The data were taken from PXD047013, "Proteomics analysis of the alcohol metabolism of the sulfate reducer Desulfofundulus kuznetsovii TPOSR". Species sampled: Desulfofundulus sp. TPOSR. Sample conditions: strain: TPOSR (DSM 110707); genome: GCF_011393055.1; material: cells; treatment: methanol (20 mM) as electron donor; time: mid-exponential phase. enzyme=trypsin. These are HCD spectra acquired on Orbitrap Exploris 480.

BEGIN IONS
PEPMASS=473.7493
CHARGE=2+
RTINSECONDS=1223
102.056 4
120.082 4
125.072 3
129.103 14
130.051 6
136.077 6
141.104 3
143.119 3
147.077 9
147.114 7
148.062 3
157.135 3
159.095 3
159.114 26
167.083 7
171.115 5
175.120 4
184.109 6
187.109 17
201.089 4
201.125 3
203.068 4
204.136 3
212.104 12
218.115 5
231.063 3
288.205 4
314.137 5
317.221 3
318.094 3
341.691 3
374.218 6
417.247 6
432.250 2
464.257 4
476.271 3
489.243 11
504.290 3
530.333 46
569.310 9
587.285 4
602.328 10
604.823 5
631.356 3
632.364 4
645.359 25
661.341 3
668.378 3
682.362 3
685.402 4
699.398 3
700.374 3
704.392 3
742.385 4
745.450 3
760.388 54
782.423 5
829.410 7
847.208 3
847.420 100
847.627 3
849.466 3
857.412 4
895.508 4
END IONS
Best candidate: VSDDLRLE
Estimated probability: 99%
Calculated mass: 945.4767 Da
Intensity explained: 56%
Backbone bonds with an ion: 6 of 7
Cleavage: one end was not made by the enzyme
Order taken from the database: R6-L7
Peak assignments: 847.420 y7 | 760.388 y6 | 530.333 y4 | 159.114 a2 | 645.359 y5 | 187.109 b2 | 829.410 y7-H2O | 130.051 y1-H2O | 417.247 y3 | 102.056 imm(E) | 203.068 internal SD | 148.062 y1 | 231.063 internal DD | 318.094 internal SDD